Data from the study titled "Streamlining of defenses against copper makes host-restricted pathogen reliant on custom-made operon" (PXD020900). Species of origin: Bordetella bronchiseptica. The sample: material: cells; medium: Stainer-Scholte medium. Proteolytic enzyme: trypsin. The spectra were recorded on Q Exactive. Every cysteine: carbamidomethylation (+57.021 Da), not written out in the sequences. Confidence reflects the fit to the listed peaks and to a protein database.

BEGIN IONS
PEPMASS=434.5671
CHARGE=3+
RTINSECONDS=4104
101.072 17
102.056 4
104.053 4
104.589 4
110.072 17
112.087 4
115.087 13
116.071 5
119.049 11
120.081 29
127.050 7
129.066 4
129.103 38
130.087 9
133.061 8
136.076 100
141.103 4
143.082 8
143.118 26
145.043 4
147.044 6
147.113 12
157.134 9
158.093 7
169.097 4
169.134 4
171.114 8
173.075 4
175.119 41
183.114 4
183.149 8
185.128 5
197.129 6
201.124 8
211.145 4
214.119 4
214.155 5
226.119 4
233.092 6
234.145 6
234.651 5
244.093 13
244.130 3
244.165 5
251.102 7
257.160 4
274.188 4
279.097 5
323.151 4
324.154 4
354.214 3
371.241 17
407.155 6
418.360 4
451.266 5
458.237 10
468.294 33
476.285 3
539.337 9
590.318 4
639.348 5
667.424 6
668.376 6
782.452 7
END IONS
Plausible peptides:
#1 YDQIDKAPPVR (confidence 99%)
Modified residues: none | Formula: C58H92N16O18 | Precursor mass error: +1.5 ppm | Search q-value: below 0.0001 | Protein match: NMT1/THI5-like protein (L490_4943, A0ABR4RH01) | Location: 315-325 | Observed mass: 1300.679 Da
Identified fragments:
101.072 → immonium Q
112.087 → immonium R-NH3
136.076 → immonium Y
141.103 → internal-AP-CO
158.093 → y1-NH3
169.097 → internal-AP
169.134 → internal-PV-CO
175.119 → y1
197.129 → internal-PV
234.651 → y4^2
244.093 → internal-DQ
244.130 → internal-DK
251.102 → a2
257.160 → y2-NH3
274.188 → y2
279.097 → b2
354.214 → y3-NH3
371.241 → y3
407.155 → b3
451.266 → y4-NH3
468.294 → y4
539.337 → y5
667.424 → y6
782.452 → y7